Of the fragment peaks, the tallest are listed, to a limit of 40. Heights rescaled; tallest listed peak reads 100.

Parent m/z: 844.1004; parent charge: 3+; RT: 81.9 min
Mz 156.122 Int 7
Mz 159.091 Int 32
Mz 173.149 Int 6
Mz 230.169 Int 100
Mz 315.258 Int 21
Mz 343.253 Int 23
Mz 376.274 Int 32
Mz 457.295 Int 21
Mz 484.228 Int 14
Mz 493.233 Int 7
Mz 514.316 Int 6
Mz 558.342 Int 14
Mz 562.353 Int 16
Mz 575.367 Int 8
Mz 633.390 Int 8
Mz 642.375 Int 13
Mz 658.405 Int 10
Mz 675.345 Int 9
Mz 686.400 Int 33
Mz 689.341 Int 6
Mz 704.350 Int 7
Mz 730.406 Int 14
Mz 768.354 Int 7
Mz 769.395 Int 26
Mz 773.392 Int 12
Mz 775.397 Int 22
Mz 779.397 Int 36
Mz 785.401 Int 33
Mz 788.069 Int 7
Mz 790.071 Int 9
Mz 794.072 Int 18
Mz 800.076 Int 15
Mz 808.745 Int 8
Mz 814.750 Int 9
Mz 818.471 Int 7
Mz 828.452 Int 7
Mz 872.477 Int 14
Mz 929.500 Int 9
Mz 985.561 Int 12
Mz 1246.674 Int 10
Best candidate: (+229.16)-INTQWLLTSGTTEANAWK(+229.16), carrying a potassium ion in place of a proton (+37.956 Da) at an undetermined site, probability 90%
From protein: Streptavidin (P22629)
Precursor neutral mass: 2529.279 Da
Ions assigned:
ion	m/z
imm(W)	159.091
tag ion	230.169
a1	315.258
b1	343.253
y1	376.274
b2	457.295
y6-H2O 2+	484.228
y6 2+	493.233
b3	558.342
y2	562.353
y3	633.390
a4	658.405
b4	686.400
y4-NH3	730.406
y5	818.471
b5	872.477
b6	985.561

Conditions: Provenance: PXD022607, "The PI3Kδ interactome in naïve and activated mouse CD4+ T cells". Taxonomy: Mus musculus. Protease used: trypsin. Peptides were fragmented with HCD and the spectra were recorded on Q Exactive Plus.